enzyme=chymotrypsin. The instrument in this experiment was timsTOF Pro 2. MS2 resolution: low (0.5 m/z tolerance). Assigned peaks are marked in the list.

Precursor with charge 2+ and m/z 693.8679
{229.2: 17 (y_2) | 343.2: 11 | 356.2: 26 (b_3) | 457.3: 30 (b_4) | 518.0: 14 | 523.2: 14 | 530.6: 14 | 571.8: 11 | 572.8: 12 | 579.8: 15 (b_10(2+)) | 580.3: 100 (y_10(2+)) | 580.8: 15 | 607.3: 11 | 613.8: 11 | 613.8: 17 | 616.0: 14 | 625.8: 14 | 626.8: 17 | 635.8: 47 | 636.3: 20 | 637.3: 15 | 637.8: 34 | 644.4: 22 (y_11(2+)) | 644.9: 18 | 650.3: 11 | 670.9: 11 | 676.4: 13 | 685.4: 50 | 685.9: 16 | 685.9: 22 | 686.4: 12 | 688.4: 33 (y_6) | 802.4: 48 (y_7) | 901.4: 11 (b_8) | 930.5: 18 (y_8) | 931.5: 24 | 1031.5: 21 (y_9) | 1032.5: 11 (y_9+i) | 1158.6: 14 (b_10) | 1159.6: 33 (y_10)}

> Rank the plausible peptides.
{"VQQTKNSDRTPL": "99%"}